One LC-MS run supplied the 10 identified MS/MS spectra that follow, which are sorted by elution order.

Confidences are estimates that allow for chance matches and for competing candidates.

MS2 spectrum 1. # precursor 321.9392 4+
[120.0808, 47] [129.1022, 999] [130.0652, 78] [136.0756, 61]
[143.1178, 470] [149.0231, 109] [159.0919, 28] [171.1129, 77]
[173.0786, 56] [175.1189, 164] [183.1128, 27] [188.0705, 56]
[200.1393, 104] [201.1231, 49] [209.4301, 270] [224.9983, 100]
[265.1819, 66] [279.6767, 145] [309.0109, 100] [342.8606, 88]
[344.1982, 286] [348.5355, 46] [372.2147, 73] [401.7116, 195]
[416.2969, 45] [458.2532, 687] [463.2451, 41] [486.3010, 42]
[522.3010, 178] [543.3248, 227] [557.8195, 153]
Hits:
  AVAKIDEQRVR (secure, 99%)
Modified residues: none
Calculated mass: 1283.7310 Da
Intensity explained: 51%
Labelled peaks: a2 = 143.1178 | b2 = 171.1129 | y1 = 175.1189 | internal-AK = 200.1393 | y4(2+) = 279.6767 | y5(2+) = 344.1982 | y8(3+) = 348.5355 | y9(3+) = 372.2147 | y6(2+) = 401.7116 | y7(2+) = 458.2532 | y8(2+) = 522.3010 | y9(2+) = 557.8195

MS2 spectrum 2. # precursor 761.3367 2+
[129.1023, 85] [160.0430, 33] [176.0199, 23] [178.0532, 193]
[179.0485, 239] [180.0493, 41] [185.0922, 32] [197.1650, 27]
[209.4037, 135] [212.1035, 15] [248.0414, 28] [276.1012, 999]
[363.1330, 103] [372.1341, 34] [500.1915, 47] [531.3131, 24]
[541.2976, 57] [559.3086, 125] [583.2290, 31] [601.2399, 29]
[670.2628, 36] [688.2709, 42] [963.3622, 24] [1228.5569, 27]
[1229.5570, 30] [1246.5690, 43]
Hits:
  KTESLPNC(+57.02)QTSPC(+57.02) (probable, 90%)
Modified residues: carbamidomethylation on C8 and carbamidomethylation on C13
Calculated mass: 1520.6599 Da
Intensity explained: 75%
Labelled peaks: y1 = 179.0485 | internal-SP = 185.0922 | internal-PN = 212.1035 | y2 = 276.1012 | y3 = 363.1330 | internal-PNC(+57.02) = 372.1341 | internal-PNC(+57.02)Q = 500.1915 | a5 = 531.3131 | b5-H2O = 541.2976 | b5 = 559.3086 | internal-PNC(+57.02)QT = 601.2399 | internal-PNC(+57.02)QTS = 688.2709 | y8 = 963.3622 | b11-H2O = 1228.5569 | b11-NH3 = 1229.5570 | b11 = 1246.5690

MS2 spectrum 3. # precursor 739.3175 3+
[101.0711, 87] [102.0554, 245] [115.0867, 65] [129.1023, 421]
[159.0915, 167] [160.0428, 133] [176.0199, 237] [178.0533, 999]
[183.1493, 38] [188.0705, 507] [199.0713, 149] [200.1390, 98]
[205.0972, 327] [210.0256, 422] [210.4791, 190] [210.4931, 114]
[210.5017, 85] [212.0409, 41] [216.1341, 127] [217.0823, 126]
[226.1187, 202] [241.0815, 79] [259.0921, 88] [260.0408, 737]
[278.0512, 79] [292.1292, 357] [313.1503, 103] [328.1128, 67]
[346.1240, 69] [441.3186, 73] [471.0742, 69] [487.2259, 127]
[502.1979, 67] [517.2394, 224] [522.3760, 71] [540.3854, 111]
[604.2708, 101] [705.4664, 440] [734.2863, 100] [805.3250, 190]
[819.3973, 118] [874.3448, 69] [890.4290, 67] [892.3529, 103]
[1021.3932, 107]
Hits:
  RTGGDSC(+57.02)ASEESSASKSPQSW with an M+2 precursor (secure, 99%)
Modified residues: carbamidomethylation on C7
Calculated mass: 2212.9291 Da
Intensity explained: 32%
Labelled peaks: Imm-Q = 101.0711 | Imm-E = 102.0554 | Imm-W = 159.0915 | y1 = 205.0972 | y2 = 292.1292 | internal-SPQ = 313.1503 | internal-SEE-H2O = 328.1128 | internal-SEE = 346.1240 | b5 = 487.2259 | b10-H2O(2+) = 502.1979 | y4 = 517.2394 | y5 = 604.2708 | b7 = 734.2863 | b8 = 805.3250 | y7 = 819.3973 | b9-H2O = 874.3448 | y8 = 890.4290 | b9 = 892.3529 | b10 = 1021.3932

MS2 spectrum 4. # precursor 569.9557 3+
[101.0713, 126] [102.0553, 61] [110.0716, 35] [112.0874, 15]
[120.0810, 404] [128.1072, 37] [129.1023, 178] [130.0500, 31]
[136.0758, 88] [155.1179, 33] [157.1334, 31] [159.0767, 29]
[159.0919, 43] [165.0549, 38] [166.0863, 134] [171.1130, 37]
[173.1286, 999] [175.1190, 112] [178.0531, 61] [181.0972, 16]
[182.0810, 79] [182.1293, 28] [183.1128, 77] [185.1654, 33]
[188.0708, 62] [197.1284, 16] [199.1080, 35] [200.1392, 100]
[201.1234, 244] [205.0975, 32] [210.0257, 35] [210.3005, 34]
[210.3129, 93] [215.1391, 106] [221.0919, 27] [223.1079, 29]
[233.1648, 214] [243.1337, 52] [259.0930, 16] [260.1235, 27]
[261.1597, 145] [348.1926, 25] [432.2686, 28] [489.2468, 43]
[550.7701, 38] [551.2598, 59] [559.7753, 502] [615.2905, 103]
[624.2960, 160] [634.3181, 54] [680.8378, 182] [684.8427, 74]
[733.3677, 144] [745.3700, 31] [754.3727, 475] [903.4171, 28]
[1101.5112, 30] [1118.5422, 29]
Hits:
  TVFLEPTTEEETRR (probable, 90%)
Modified residues: none
Calculated mass: 1706.8475 Da
Intensity explained: 70%
Labelled peaks: Imm-E = 102.0553 | Imm-R-NH3 = 112.0874 | Imm-F = 120.0810 | internal-PT-CO = 171.1130 | a2 = 173.1286 | y1 = 175.1190 | internal-PT-H2O = 181.0972 | b2-H2O = 183.1128 | internal-PT = 199.1080 | b2 = 201.1234 | internal-LE-CO = 215.1391 | internal-FL-CO = 233.1648 | internal-LE = 243.1337 | internal-EE = 259.0930 | internal-FL = 261.1597 | b3 = 348.1926 | y3 = 432.2686 | y9-H2O(2+) = 550.7701 | y9-NH3(2+) = 551.2598 | y9(2+) = 559.7753 | y10-H2O(2+) = 615.2905 | y10(2+) = 624.2960 | y11(2+) = 680.8378 | y12-H2O(2+) = 745.3700 | y12(2+) = 754.3727 | y7-NH3 = 903.4171 | y9-NH3 = 1101.5112 | y9 = 1118.5422

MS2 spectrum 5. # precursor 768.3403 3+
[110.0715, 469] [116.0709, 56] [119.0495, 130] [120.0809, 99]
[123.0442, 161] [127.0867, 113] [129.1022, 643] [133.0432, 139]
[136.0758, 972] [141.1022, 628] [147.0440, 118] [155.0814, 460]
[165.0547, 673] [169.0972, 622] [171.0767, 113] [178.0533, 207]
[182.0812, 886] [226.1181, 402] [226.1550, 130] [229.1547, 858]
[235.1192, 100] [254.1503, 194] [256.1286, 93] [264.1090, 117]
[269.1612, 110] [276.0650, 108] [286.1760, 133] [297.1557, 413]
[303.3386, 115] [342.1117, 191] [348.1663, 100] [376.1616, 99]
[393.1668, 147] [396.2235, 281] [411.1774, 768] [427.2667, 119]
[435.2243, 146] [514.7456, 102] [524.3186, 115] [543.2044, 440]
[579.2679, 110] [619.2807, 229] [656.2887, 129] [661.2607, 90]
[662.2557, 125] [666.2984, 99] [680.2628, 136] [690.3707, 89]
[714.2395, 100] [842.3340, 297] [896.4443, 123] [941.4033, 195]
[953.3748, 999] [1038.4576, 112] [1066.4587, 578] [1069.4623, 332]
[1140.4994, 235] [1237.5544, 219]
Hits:
  SWHPASN(+0.98)GDIPAGAVKAGEDC(+57.02)Y (probable, 90%)
Modified residues: deamidation on N7 and carbamidomethylation on C21
Calculated mass: 2301.9961 Da
Intensity explained: 64%
From protein: Uncharacterized protein (BOX15_Mlig012514g1, A0A267FQT9)
Labelled peaks: Imm-H = 110.0715 | Imm-C(cam) = 133.0432 | Imm-Y = 136.0758 | internal-PA-CO = 141.1022 | internal-PA = 169.0972 | y1 = 182.0812 | internal-PAG = 226.1181 | internal-HP = 235.1192 | internal-PAS = 256.1286 | internal-DC(+57.02) = 276.0650 | internal-PAGA = 297.1557 | y2 = 342.1117 | b3-H2O = 393.1668 | internal-PAGAV = 396.2235 | b3 = 411.1774 | internal-PAGAVK = 524.3186 | internal-PASN(+0.98)GD = 543.2044 | b5 = 579.2679 | y12(2+) = 619.2807 | b6 = 666.2984 | y6 = 714.2395 | y7 = 842.3340 | y8 = 941.4033 | b9 = 953.3748 | a10 = 1038.4576 | b10 = 1066.4587 | y10 = 1069.4623 | y11 = 1140.4994 | y12 = 1237.5544

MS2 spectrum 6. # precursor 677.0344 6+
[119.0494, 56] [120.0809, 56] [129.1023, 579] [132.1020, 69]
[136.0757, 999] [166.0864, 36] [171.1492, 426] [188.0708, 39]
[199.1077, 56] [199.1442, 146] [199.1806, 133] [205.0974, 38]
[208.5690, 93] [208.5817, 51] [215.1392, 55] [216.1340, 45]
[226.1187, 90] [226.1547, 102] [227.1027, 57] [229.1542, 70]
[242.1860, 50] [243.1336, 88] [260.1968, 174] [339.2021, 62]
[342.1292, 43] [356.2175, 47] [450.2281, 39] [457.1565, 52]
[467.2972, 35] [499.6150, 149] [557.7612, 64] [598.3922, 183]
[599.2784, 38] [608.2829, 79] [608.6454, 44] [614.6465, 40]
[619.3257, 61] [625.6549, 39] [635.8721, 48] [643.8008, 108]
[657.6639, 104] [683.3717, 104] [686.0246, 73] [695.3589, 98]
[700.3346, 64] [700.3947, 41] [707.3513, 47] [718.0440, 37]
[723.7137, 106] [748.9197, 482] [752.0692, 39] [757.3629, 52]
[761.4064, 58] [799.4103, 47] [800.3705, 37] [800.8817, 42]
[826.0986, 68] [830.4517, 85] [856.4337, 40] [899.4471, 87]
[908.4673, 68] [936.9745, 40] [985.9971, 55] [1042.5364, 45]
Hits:
  VVPKEESDRSANTAINSKLEIIYPEDDSKKVPQIKL with an M+3 precursor (probable, 90%)
Modified residues: none
Calculated mass: 4053.1634 Da
Intensity explained: 59%
Labelled peaks: y1 = 132.1020 | Imm-Y = 136.0757 | a2 = 171.1492 | internal-PE-CO = 199.1077 | b2 = 199.1442 | internal-LE-CO = 215.1392 | internal-SK = 216.1340 | internal-PQ = 226.1187 | internal-PK = 226.1547 | internal-PE = 227.1027 | y2-H2O = 242.1860 | internal-LE = 243.1336 | y2 = 260.1968 | internal-PQI = 339.2021 | internal-PED = 342.1292 | internal-LEI = 356.2175 | internal-PEDD = 457.1565 | internal-PQIK = 467.2972 | y13(3+) = 499.6150 | y5 = 598.3922 | y11(2+) = 635.8721 | y12(2+) = 700.3947 | b13(2+) = 707.3513 | b20(3+) = 723.7137 | y13(2+) = 748.9197 | b21(3+) = 761.4064 | b15(2+) = 799.4103 | y14(2+) = 830.4517 | b16(2+) = 856.4337

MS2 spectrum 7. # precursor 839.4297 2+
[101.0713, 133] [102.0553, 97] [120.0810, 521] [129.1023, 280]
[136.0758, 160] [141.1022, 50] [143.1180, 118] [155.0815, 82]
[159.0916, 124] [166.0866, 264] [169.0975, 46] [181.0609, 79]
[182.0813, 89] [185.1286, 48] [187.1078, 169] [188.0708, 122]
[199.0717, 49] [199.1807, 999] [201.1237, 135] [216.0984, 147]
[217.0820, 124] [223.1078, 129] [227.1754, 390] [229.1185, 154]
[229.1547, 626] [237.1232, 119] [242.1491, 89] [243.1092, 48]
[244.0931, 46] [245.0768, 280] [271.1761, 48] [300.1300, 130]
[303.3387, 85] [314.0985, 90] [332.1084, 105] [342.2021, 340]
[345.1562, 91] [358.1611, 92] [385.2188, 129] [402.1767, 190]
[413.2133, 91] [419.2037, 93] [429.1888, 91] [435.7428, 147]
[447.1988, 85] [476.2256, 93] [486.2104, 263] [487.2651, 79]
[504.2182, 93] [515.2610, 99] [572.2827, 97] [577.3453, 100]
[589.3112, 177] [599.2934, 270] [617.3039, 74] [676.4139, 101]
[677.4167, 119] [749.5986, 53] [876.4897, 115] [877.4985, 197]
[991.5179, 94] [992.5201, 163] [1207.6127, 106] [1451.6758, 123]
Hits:
  LLDESQDAEVRIAAF with an M+1 precursor (secure, 98%)
Modified residues: none
Calculated mass: 1675.8417 Da
Intensity explained: 42%
Labelled peaks: Imm-Q = 101.0713 | Imm-E = 102.0553 | Imm-F = 120.0810 | y1 = 166.0866 | a2 = 199.1807 | b2 = 227.1754 | y2 = 237.1232 | internal-DES-H2O = 314.0985 | internal-DES = 332.1084 | b3 = 342.2021 | internal-LDE = 358.1611 | internal-EVR = 385.2188 | y5 = 577.3453 | y6 = 676.4139 | y6 iso1 = 677.4167 | y8 = 876.4897 | y8 iso1 = 877.4985 | y9 = 991.5179 | y9 iso1 = 992.5201

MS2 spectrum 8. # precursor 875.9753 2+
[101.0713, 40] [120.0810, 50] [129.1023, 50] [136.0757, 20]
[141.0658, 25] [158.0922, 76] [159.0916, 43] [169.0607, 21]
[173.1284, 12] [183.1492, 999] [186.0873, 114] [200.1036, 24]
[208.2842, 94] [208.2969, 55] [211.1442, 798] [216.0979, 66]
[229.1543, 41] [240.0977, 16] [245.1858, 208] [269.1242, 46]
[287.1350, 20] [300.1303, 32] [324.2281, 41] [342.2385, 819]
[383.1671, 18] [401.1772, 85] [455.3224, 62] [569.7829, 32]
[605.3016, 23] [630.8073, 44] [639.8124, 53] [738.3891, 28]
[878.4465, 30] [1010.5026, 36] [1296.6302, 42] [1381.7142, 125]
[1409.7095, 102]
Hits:
  NANTPDRLQQASLPLL (secure, 99%)
Modified residues: none
Calculated mass: 1749.9373 Da
Intensity explained: 46%
From protein: Chymotrypsinogen A (P00766)
Labelled peaks: Imm-Q = 101.0713 | a2 = 158.0922 | b2-NH3 = 169.0607 | b2 = 186.0873 | y2 = 245.1858 | internal-ANT-H2O = 269.1242 | internal-ANT = 287.1350 | b3 = 300.1303 | y3-H2O = 324.2281 | y3 = 342.2385 | b4-H2O = 383.1671 | b4 = 401.1772 | y4 = 455.3224 | b10(2+) = 569.7829 | b11(2+) = 605.3016 | b12-H2O(2+) = 639.8124 | internal-PDRLQQ = 738.3891 | b9 = 1010.5026 | b12 = 1296.6302 | a13 = 1381.7142 | b13 = 1409.7095

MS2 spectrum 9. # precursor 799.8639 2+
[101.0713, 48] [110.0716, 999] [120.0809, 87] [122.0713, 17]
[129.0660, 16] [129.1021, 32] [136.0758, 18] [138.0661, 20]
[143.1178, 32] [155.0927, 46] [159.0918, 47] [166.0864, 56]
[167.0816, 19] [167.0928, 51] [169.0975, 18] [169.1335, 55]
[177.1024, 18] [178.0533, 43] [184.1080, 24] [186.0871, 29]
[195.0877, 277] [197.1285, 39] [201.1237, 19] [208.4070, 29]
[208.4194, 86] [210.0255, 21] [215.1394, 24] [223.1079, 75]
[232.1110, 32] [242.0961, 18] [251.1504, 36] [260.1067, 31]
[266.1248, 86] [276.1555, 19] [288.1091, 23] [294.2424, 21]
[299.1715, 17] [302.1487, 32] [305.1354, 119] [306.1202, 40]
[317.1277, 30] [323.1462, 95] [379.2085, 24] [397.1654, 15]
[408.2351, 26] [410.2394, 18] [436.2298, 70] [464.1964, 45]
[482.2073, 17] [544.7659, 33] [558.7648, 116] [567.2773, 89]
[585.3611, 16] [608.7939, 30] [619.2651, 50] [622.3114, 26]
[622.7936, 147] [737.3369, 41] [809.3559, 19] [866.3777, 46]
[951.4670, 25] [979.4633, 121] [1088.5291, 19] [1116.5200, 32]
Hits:
  HGQLWDELHQMGF with an M+1 precursor (secure, 99%)
Modified residues: none
Calculated mass: 1596.7143 Da
Intensity explained: 77%
Labelled peaks: Imm-Q = 101.0713 | Imm-H = 110.0716 | Imm-F = 120.0809 | Imm-W = 159.0918 | y1 = 166.0864 | a2 = 167.0928 | internal-GQ = 186.0871 | b2 = 195.0877 | y2 = 223.1079 | internal-QM-CO = 232.1110 | internal-LH = 251.1504 | internal-QM = 260.1067 | internal-HQ = 266.1248 | internal-GQL = 299.1715 | b3-H2O = 305.1354 | b3-NH3 = 306.1202 | internal-QMG = 317.1277 | b3 = 323.1462 | internal-LHQ = 379.2085 | internal-HQM = 397.1654 | a4 = 408.2351 | b4 = 436.2298 | y4-H2O = 464.1964 | y4 = 482.2073 | b9(2+) = 558.7648 | y5 = 619.2651 | b5 = 622.3114 | b10(2+) = 622.7936 | b6 = 737.3369 | b7 = 866.3777 | a8 = 951.4670 | b8 = 979.4633 | a9 = 1088.5291 | b9 = 1116.5200

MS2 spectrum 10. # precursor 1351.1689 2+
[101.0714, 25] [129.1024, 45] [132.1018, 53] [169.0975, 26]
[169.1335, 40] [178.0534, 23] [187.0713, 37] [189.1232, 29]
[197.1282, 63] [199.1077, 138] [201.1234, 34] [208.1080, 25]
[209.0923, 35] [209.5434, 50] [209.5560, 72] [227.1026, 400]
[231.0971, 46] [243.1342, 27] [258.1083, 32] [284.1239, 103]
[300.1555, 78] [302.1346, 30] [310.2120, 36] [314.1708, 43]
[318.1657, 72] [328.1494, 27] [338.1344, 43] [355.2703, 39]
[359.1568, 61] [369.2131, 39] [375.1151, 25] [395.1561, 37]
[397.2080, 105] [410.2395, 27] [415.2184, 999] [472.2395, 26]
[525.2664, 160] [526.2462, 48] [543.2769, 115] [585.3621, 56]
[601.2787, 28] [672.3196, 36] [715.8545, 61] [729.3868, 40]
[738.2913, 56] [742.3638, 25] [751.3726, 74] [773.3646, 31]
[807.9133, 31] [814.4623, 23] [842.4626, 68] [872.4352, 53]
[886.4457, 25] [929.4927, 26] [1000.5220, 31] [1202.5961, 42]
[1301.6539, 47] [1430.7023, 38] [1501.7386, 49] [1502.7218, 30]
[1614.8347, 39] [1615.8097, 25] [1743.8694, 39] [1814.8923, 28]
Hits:
  KLIGSDDISASDVEALEALTEQPEGL with an M+1 precursor (probable, 90%)
Modified residues: none
Calculated mass: 2699.3389 Da
Intensity explained: 82%
From protein: VWFD domain-containing protein (BOX15_Mlig008746g4, A0A267DGG5)
Labelled peaks: Imm-Q = 101.0714 | y1 = 132.1018 | internal-EG = 187.0713 | y2 = 189.1232 | internal-PE-CO = 199.1077 | internal-IS = 201.1234 | internal-PE-H2O = 209.0923 | internal-PE = 227.1026 | internal-TE = 231.0971 | internal-LE = 243.1342 | internal-EQ = 258.1083 | internal-PEG = 284.1239 | y3-H2O = 300.1555 | internal-SDV = 302.1346 | internal-EAL = 314.1708 | y3 = 318.1657 | b3 = 355.2703 | internal-TEQ = 359.1568 | internal-GSDD = 375.1151 | y4-H2O = 397.2080 | y4 = 415.2184 | internal-LTEQ = 472.2395 | y5-H2O = 525.2664 | y5-NH3 = 526.2462 | y5 = 543.2769 | y6 = 672.3196 | b14(2+) = 715.8545 | b15-H2O(2+) = 742.3638 | b15(2+) = 751.3726 | y7 = 773.3646 | b16(2+) = 807.9133 | a8 = 814.4623 | b8 = 842.4626 | b17(2+) = 872.4352 | y8 = 886.4457 | b9 = 929.4927 | b10 = 1000.5220 | b12 = 1202.5961 | b13 = 1301.6539 | b14 = 1430.7023 | b15 = 1501.7386 | b16 = 1614.8347 | b17 = 1743.8694 | b18 = 1814.8923

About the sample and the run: The biological source of the sample is Macrostomum lignano. Sample conditions: strain: DV1; material: adhesive footprints. The peptides come from proteins digested with chymotrypsin. Instrument: Q Exactive, HCD.